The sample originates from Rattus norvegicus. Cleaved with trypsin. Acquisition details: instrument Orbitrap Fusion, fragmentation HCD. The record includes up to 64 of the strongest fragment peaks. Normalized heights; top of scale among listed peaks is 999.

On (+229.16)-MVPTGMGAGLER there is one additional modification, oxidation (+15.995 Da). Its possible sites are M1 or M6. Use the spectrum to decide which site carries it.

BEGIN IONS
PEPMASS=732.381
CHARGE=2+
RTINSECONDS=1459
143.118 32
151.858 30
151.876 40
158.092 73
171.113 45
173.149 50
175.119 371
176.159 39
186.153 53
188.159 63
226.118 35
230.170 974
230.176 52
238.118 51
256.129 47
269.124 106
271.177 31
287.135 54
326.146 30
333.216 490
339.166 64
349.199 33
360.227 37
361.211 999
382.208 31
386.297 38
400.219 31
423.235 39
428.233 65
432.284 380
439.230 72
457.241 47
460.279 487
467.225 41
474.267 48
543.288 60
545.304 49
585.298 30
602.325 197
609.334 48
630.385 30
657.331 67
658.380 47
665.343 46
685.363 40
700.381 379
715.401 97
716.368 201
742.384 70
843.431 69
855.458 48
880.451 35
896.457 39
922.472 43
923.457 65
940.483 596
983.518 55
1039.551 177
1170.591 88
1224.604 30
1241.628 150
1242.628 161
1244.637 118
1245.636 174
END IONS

Modification site M6, peptide (+229.16)-MVPTGM(+15.99)GAGLER. The fragment evidence, b1 at 361.211, b2 at 460.279 and b5 at 715.401, agrees with M6 but not with M1.

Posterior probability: 99%
Peak labels:
143.118 int GL-CO
158.092 y1-NH3
171.113 int GL
175.119 y1
230.170 cleaved tag
238.118 int PTG-H2O
256.129 int PTG
287.135 y2-NH3
333.216 a1
361.211 b1
400.219 y3-NH3
432.284 a2
457.241 y4-NH3
460.279 b2
474.267 y4
545.304 y5
585.298 y6-NH3
602.325 y6
630.385 a4
658.380 b4
685.363 y7-CH4SO
700.381 precursor-CH4SO++
715.401 b5
742.384 y8-CH4SO
843.431 y9-CH4SO
855.458 b7-CH4SO
940.483 y10-CH4SO
983.518 b9-CH4SO
1039.551 y11-CH4SO